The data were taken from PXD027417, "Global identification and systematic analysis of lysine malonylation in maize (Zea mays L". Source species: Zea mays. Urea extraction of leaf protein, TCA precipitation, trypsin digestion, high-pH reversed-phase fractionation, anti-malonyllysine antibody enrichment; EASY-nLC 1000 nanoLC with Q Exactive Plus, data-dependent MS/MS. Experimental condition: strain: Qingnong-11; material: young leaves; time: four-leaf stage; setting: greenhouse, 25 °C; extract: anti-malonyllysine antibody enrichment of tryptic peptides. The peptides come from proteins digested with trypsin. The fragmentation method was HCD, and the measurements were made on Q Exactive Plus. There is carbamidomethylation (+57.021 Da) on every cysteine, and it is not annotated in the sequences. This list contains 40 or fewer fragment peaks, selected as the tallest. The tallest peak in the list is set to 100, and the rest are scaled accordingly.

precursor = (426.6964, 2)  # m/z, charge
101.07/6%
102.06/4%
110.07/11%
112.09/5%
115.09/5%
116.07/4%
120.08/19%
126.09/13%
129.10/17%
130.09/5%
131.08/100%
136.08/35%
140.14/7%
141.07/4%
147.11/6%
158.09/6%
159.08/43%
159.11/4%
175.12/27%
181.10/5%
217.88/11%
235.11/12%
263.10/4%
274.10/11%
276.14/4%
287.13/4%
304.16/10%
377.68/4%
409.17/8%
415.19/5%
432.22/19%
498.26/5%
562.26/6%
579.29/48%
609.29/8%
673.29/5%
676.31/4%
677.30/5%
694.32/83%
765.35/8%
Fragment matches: imm Q (101.07), imm E (102.06), imm R-NH3 (112.09), imm F (120.08), a2 (131.08), b2-H2O (141.07), y1-NH3 (158.09), b2 (159.08), y1 (175.12), DF-CO internal (235.11), DF internal (263.10), b3 (274.10), FQ internal (276.14), y2-NH3 (287.13), y2 (304.16), y3-NH3 (415.19), y3 (432.22), y4 (579.29), y5-H2O (676.31), y5-NH3 (677.30), y5 (694.32), y6 (765.35)
Suggested sequence: SADFQER - 0.99
Modifications: none
Molecular formula: C35H53N11O14
Error: +1.1 ppm
Explained intensity: 73%
Backbone bonds with an ion: 6 of 6
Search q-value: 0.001
Stretches of unproven order: none